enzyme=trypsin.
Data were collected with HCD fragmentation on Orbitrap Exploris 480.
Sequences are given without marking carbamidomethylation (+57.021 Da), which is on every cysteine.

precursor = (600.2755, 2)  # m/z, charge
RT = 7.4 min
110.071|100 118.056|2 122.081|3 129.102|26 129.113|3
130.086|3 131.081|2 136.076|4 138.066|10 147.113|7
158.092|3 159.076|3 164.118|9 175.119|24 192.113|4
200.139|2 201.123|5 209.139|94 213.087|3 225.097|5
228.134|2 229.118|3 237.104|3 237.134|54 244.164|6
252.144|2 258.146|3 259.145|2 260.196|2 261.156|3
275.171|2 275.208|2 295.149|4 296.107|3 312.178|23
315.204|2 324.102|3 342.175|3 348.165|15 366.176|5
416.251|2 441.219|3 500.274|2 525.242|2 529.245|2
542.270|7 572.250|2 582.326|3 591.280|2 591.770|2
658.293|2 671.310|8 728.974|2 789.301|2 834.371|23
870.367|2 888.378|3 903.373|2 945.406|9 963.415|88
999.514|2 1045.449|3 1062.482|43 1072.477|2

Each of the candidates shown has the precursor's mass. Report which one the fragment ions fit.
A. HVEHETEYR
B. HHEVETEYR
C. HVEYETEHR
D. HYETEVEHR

Option C: HVEYETEHR. Number of matched b and y ions: 6 for A, 2 for B, 12 for C and 5 for D.

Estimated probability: 99%
Ions assigned: 110.071 [immonium H] | 129.113 [immonium R] | 136.076 [immonium Y] | 158.092 [y1-17] | 175.119 [y1] | 201.123 [internal VE-28] | 209.139 [a2] | 229.118 [internal VE] | 237.134 [b2] | 295.149 [y2-17] | 312.178 [y2] | 348.165 [b3-18] | 366.176 [b3] | 441.219 [y3] | 525.242 [y4-17] | 529.245 [b4] | 542.270 [y4] | 591.770 [p-17^2] | 671.310 [y5] | 834.371 [y6] | 870.367 [b7-18] | 888.378 [b7] | 945.406 [y7-18] | 963.415 [y7] | 1045.449 [y8-17] | 1062.482 [y8]